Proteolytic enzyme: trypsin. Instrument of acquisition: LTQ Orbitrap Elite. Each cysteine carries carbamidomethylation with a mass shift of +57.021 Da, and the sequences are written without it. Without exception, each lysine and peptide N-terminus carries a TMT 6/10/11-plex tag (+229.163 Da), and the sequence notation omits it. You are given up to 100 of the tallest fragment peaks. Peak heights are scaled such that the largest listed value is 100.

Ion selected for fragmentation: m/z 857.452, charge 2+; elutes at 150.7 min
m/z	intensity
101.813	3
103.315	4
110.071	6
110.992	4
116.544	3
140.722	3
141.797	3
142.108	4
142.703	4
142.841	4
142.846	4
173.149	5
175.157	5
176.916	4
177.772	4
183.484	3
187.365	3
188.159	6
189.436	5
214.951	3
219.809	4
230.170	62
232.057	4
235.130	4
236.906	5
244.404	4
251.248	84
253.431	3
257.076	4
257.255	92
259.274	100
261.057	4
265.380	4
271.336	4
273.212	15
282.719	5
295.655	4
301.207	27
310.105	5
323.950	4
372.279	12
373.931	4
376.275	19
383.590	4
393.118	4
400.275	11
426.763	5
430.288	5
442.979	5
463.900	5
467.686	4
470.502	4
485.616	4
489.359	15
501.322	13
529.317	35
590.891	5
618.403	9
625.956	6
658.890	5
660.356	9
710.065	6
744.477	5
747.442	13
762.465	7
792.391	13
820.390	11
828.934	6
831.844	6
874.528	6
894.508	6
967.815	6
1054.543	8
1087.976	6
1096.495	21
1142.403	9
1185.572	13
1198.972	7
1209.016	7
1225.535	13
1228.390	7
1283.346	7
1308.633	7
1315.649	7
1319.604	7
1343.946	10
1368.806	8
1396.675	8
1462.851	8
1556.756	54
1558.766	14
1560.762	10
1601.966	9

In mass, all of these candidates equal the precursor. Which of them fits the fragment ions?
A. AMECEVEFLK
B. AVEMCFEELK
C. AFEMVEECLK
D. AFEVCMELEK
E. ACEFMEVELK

AVEMCFEELK, listed as B.

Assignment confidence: very high
Peak assignments: cleaved tag at 230.170 | a1 at 273.212 | b1 at 301.207 | a2 at 372.279 | y1 at 376.275 | b2 at 400.275 | y2 at 489.359 | a3 at 501.322 | b3 at 529.317 | y3 at 618.403 | b4 at 660.356 | y4 at 747.442 | a5 at 792.391 | b5 at 820.390 | y5 at 894.508 | y6 at 1054.543 | b7 at 1096.495 | y7 at 1185.572 | b8 at 1225.535 | y9-NH3 at 1396.675